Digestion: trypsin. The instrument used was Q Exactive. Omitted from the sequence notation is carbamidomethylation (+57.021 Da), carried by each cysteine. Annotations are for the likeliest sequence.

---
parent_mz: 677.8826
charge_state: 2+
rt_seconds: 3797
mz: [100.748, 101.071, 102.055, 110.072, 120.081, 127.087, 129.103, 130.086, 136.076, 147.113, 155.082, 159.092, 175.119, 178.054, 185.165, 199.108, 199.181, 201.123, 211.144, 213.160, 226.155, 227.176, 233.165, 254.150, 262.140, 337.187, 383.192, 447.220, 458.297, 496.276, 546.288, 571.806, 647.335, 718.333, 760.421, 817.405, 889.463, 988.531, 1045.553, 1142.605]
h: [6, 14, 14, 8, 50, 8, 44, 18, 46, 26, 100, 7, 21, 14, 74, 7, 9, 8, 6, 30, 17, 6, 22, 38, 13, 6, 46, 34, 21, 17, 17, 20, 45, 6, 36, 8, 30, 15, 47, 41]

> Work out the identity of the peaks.
147.11  y1
262.14  y2
447.22  y4
546.29  y5
647.34  y6
760.42  y7
889.46  y8
988.53  y9
1045.55  y10
1142.61  y11
571.81  y11^2
213.16  b2
129.10  y1-H2O
130.09  y1-NH3
185.17  a2
127.09  int. PG-CO
155.08  int. PG
201.12  int. TV
211.14  int. IP
254.15  int. PGV
383.19  int. PGVE
496.28  int. PGVEI
101.07  imm Q
102.06  imm E

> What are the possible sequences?
VIPGVEITVGQDK
Confidence: almost certain, 99%
Alternatives: none close

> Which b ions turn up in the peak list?
b2.

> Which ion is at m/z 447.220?
You are looking at y4 at m/z 447.220, which corresponds to the last 4 residues (GQDK), charge 1+.

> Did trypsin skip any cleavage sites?
No site was missed.